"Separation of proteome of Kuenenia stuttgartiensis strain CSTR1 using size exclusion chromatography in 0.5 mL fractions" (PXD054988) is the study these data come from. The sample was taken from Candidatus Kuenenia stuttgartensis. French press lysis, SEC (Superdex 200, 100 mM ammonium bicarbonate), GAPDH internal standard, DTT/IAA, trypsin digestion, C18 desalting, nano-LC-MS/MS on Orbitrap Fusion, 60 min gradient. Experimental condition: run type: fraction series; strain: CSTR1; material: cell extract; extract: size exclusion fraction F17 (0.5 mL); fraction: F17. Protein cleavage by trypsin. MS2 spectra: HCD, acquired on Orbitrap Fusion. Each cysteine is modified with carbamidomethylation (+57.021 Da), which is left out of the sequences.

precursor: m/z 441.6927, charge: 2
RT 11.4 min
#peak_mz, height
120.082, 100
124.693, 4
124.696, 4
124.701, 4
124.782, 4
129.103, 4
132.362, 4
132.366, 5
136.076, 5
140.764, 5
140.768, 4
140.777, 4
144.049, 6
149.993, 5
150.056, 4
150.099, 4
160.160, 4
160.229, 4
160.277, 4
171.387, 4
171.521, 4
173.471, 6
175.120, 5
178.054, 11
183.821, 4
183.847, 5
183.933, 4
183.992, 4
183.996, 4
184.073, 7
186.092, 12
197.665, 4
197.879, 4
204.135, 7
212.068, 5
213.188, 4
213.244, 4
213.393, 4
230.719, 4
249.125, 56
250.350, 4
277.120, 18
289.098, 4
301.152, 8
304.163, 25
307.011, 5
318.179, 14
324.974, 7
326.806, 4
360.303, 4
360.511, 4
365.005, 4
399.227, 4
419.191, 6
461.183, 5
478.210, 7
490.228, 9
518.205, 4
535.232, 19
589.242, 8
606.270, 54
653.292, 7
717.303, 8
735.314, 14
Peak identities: y2 at 204.135, y3 at 318.179, y4 at 478.210, y5 at 535.232, y6 at 606.270, y7 at 735.314, b2 at 277.120, y1-H2O at 129.103, y3-NH3 at 301.152, y4-NH3 at 461.183, y5-NH3 at 518.205, y6-NH3 at 589.242, y7-H2O at 717.303, a2 at 249.125, AGC internal at 289.098, imm F at 120.082
Sequences that fit:
1) FEAGCNGK	0.99
PTMs: only the fixed ones
Chemical formula: C36H55N11O13S
Calculated mass: 881.3702 Da
Error: +0.8 ppm
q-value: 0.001
Observed mass: 881.371 Da
Termini: one end was not made by the enzyme